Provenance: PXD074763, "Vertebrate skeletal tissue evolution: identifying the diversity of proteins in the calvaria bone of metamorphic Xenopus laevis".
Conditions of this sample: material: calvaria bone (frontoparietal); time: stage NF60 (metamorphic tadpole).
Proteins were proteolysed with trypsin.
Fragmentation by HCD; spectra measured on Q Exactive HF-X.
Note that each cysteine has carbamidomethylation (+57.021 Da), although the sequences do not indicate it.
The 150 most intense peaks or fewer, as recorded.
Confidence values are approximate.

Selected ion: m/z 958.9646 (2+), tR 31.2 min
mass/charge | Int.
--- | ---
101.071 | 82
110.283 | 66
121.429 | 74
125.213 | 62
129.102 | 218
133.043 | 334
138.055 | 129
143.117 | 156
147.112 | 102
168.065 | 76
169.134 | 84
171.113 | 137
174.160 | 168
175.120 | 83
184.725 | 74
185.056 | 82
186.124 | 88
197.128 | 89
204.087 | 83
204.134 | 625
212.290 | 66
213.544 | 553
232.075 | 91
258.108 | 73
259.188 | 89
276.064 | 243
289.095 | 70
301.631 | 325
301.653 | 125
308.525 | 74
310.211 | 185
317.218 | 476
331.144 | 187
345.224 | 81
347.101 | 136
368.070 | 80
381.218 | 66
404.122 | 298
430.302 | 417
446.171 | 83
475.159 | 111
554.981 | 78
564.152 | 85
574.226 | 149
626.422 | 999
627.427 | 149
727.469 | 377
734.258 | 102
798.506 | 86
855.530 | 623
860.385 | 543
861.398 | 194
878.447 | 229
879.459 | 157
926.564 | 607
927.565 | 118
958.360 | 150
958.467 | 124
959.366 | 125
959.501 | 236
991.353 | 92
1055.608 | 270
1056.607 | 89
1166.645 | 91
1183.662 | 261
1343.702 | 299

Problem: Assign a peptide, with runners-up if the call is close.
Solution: VACDQCQEAGATPVLLGK
Match probability: 0.99

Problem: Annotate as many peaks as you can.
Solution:
ion	m/z
y1+ +K	147.112
y2+ +G	204.134
y3+ +L	317.218
y4+ +L	430.302
y6+ +PV	626.422
y7+ +T	727.469
y8+ +A	798.506
y9+ +G	855.530
y10+ +A	926.564
y11+ +E	1055.608
y12+ +Q	1183.662
y13+ +C	1343.702
b2+ +VA	171.113
b3+ +C	331.144
b4+ +D	446.171
b5+ +Q	574.226
b6+ +C	734.258
b8+ +QE	991.353
y1-H2O+	129.102
y2-H2O+	186.124
y12-NH3+	1166.645
a2+	143.117
internal PV-CO	169.134
internal PV	197.128
internal AC	232.075
internal QE	258.108
internal CD	276.064
internal QC	289.095
internal PVL	310.211
internal ACD	347.101
internal CDQ	404.122
internal ACDQ	475.159
internal CDQC	564.152
imm(Q)	101.071
imm(C(cam))	133.043
y6+ 13C	627.427
y10+ 13C	927.565
y11+ 13C	1056.607